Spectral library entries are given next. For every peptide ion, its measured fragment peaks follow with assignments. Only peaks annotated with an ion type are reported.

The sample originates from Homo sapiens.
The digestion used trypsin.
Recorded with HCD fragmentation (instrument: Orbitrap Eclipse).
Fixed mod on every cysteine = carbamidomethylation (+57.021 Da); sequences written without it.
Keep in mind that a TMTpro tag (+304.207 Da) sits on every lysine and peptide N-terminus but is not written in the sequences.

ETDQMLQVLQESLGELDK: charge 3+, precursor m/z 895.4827
```
200.14 / 724 <int. QV-CO>
228.13 / 767 <int. QV>
240.10 / 726 <int. QE-H2O>
242.15 / 3362 <int. LQ>
243.13 / 556 <int. EL>
258.11 / 1490 <int. QE>
305.21 / 1832 <whole tag>
341.22 / 920 <int. LQV>
371.19 / 613 <int. LQE>
434.26 / 1171 <b1>
451.32 / 7173 <y1>
535.30 / 543 <b2>
566.35 / 4773 <y2>
650.33 / 2761 <b3>
679.43 / 3484 <y3>
750.39 / 543 <a4>
778.39 / 8867 <b4>
808.47 / 1290 <y4>
847.48 / 535 <y5-H2O>
865.49 / 5137 <y5>
881.43 / 604 <a5>
909.43 / 10000 <b5>
978.58 / 905 <y6>
1022.51 / 5684 <b6>
1065.61 / 1226 <y7>
1122.57 / 549 <a7>
1150.57 / 4553 <b7>
1194.64 / 559 <y8>
1249.64 / 2407 <b8>
1250.64 / 2808 <b8+i>
1322.71 / 569 <y9>
1362.71 / 628 <b9>
```
Posterior probability: 99%

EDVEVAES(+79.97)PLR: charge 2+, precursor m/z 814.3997
```
158.09 / 950 <y1-NH3>
175.12 / 6652 <y1>
271.18 / 457 <y2-NH3>
305.21 / 929 <whole tag>
344.14 / 496 <int. DVE>
367.24 / 664 <y3-H2O>
368.23 / 1775 <y3-NH3>
385.25 / 10000 <y3>
406.26 / 757 <a1>
434.26 / 1818 <b1>
454.28 / 2780 <y4-H3PO4>
534.24 / 510 <y4-H2O>
549.28 / 5437 <b2>
583.32 / 848 <y5-H3PO4>
648.35 / 1839 <b3>
654.35 / 1176 <y6-H3PO4>
749.40 / 822 <a4>
753.42 / 2370 <y7-H3PO4>
777.39 / 5272 <b4>
876.46 / 2000 <b5>
882.47 / 792 <y8-H3PO4>
947.50 / 1866 <b6>
948.50 / 2148 <b6+i>
981.53 / 3266 <y9-H3PO4>
1076.54 / 414 <b7>
1096.56 / 695 <y10-H3PO4>
1145.56 / 619 <b8-H3PO4>
```
Posterior probability: 99%

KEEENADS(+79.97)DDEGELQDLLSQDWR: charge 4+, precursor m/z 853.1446
```
158.09 / 361 <y1-NH3>
159.09 / 556 <W immonium>
175.12 / 1788 <y1>
187.07 / 795 <int. AD>
198.09 / 290 <int. SQ-H2O>
201.12 / 598 <int. LS>
216.10 / 424 <int. SQ>
226.08 / 493 <int. EN-H2O>
227.07 / 696 <int. DE-H2O>
229.12 / 306 <int. DL>
242.15 / 994 <int. LQ>
244.09 / 1543 <int. EN>
245.08 / 362 <int. DE>
300.15 / 270 <int. GEL>
302.10 / 300 <int. DEG>
305.21 / 324 <whole tag>
331.12 / 577 <int. SQD>
344.17 / 855 <y2-NH3>
357.18 / 1603 <int. LQD>
361.20 / 10000 <y2>
369.26 / 591 <b1²⁺>
433.78 / 580 <b2²⁺>
459.20 / 349 <y3-NH3>
476.22 / 1007 <y3>
498.30 / 1163 <b3²⁺>
562.83 / 1720 <b4²⁺>
587.26 / 290 <y4-NH3>
604.28 / 1300 <y4>
610.84 / 301 <b5-H2O²⁺>
619.85 / 3945 <b5²⁺>
646.36 / 352 <b6-H2O²⁺>
655.37 / 4255 <b6²⁺>
691.31 / 6294 <y5>
712.88 / 2421 <b7²⁺>
737.52 / 349 <b1>
747.39 / 956 <b8-H3PO4²⁺>
787.37 / 294 <y6-NH3>
804.40 / 4556 <y6>
862.42 / 4934 <b10-H3PO4²⁺>
911.40 / 1395 <b10²⁺>
917.48 / 2866 <y7>
926.94 / 2471 <b11-H3PO4²⁺>
955.45 / 2527 <b12-H3PO4²⁺>
975.93 / 731 <b11²⁺>
1004.44 / 823 <b12²⁺>
1014.50 / 278 <y8-H2O>
1015.48 / 354 <y8-NH3>
1019.97 / 5312 <b13-H3PO4²⁺>
1032.51 / 4050 <y8>
1068.96 / 2009 <b13²⁺>
1076.51 / 490 <b14-H3PO4²⁺>
1142.56 / 425 <y9-H2O>
1143.54 / 1091 <y9-NH3>
1160.57 / 2534 <y9>
1198.05 / 466 <b16-H3PO4²⁺>
1273.65 / 1022 <y10>
```
Posterior probability: 99%

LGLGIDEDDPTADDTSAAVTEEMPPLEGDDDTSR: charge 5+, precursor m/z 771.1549
```
143.12 / 1091 <int. GL-CO>
158.09 / 235 <y1-NH3>
171.11 / 887 <int. GL>
175.12 / 659 <y1>
181.10 / 662 <int. PT-H2O>
183.11 / 350 <int. VT-H2O>
183.15 / 1154 <int. PL-CO>
185.09 / 401 <int. DP-CO>
195.11 / 331 <int. PP>
199.07 / 343 <int. DT-H2O>
199.11 / 508 <int. PT>
201.12 / 368 <int. VT>
203.10 / 969 <int. TE-CO>
211.14 / 696 <int. PL>
213.09 / 407 <int. DP>
217.08 / 1211 <int. DT>
227.07 / 363 <int. DE-H2O>
229.12 / 388 <int. ID>
230.11 / 232 <int. SAA>
231.06 / 374 <int. DD>
231.10 / 1799 <int. TE>
241.08 / 381 <int. EE-H2O>
245.08 / 2126 <int. DE>
259.09 / 867 <int. EE>
262.15 / 431 <y2>
286.14 / 729 <int. GID>
305.21 / 509 <whole tag>
308.20 / 670 <int. PPL>
314.10 / 340 <int. DDT-H2O>
314.13 / 252 <int. DPT>
332.11 / 271 <int. DDT>
340.19 / 437 <int. PLE>
342.09 / 609 <int. DED-H2O>
342.13 / 368 <int. TEE-H2O>
360.10 / 926 <int. DED>
360.14 / 1787 <int. TEE>
363.20 / 2861 <y3>
385.17 / 1353 <int. DPTA>
390.30 / 690 <a1>
403.14 / 285 <int. TADD>
418.30 / 2671 <b1>
437.24 / 1057 <int. PPLE>
459.21 / 297 <int. VTEE>
475.13 / 898 <int. DEDD>
475.32 / 3972 <b2>
478.23 / 2018 <y4>
500.20 / 1420 <int. PTADD>
552.74 / 1273 <y10²⁺>
560.41 / 1110 <a3>
588.40 / 3721 <b3>
592.26 / 287 <y11-H2O²⁺>
593.25 / 1971 <y5>
601.27 / 7227 <y11²⁺>
609.29 / 285 <int. PPLEGD>
645.43 / 10000 <b4>
708.28 / 485 <y6>
730.51 / 1053 <a5>
758.51 / 3428 <b5>
765.30 / 3855 <y7>
873.53 / 2034 <b6>
876.33 / 747 <y8-H2O>
894.34 / 3223 <y8>
1002.58 / 517 <b7>
1007.42 / 1733 <y9>
1086.47 / 251 <y10-H2O>
1104.48 / 3723 <y10>
1117.60 / 795 <b8>
1183.52 / 605 <y11-H2O>
1201.53 / 5601 <y11>
1214.62 / 357 <b9-H2O>
1232.63 / 2847 <b9>
1332.57 / 393 <y12>
1333.57 / 421 <y12+i>
```
Posterior probability: 99%

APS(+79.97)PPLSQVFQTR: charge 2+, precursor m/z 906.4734
```
120.08 / 144 <F immonium>
175.12 / 602 <y1>
216.10 / 152 <int. SQ>
259.14 / 186 <y2-NH3>
276.13 / 126 <int. FQ>
276.17 / 219 <y2>
305.21 / 1421 <whole tag>
308.20 / 201 <int. PPL>
315.16 / 118 <int. SQV>
348.26 / 2737 <a1>
376.25 / 7749 <b1>
387.20 / 182 <y3-NH3>
395.23 / 139 <int. PPLS>
404.22 / 276 <y3>
473.30 / 146 <b2>
523.29 / 291 <int. PPLSQ>
534.27 / 157 <y4-NH3>
538.30 / 128 <y9²⁺>
542.32 / 3970 <b3-H3PO4>
551.29 / 555 <y4>
586.82 / 618 <y10²⁺>
622.35 / 393 <int. PPLSQV>
650.36 / 403 <y5>
778.42 / 371 <y6>
849.51 / 147 <b6-H3PO4>
857.48 / 3669 <precursor-H3PO4²⁺>
865.45 / 735 <y7>
978.53 / 275 <y8>
1075.59 / 1410 <y9>
1154.63 / 847 <y10-H2O>
1155.61 / 952 <y10-NH3>
1172.64 / 10000 <y10>
1241.66 / 396 <y11-H3PO4>
1338.71 / 5967 <y12-H3PO4>
1436.69 / 182 <y12>
```
Posterior probability: 99%